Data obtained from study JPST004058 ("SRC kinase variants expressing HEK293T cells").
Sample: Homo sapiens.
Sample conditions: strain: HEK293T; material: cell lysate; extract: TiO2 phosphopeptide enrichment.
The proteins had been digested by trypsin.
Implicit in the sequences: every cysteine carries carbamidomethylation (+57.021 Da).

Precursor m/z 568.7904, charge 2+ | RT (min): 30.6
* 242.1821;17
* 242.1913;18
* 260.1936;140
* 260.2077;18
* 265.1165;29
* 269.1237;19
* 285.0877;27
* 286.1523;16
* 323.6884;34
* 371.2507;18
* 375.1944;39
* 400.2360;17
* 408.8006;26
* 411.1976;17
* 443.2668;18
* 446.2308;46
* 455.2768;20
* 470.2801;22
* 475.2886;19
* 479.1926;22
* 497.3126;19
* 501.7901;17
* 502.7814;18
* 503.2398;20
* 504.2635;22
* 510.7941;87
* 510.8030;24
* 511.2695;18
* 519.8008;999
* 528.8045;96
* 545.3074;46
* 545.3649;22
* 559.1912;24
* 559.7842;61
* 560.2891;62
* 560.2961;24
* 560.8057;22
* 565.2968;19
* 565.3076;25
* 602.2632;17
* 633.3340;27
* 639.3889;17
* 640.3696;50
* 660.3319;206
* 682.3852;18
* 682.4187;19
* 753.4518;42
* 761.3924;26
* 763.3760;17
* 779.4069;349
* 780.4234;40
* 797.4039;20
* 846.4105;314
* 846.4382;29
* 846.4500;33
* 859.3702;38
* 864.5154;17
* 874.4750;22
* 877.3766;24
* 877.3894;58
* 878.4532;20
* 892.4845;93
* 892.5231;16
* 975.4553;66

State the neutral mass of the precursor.
1135.566 Da, obtained as 2 × (m/z − 1.00728).

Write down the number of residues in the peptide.
It contains 9 residues.

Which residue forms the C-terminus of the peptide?
K (lysine).

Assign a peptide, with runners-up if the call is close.
ERLPS[Phospho]VDLK
Conf.: 99%
Other contenders: none in contention

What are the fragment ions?
  260.1936 y2
  504.2635 y8 2+
  286.1523 b2
  877.3766 b7
  640.3696 y6-H3PO4
  753.4518 y7-H3PO4
  455.2768 y8-H3PO4 2+
  269.1237 b2-NH3
  565.3076 b5-H3PO4
  779.4069 b7-H3PO4
  859.3702 b7-H2O
  892.4845 b8-H3PO4
  519.8008 precursor-H3PO4 2+
  559.7842 precursor-H2O 2+
  560.2891 precursor-H2O 2+ isotope
Probably mixed in: YEWDVAEAR/2 at m/z 569.76, with b3 479.1926, y5 545.3074, y6 660.3319, y7 846.4105, y8 975.4553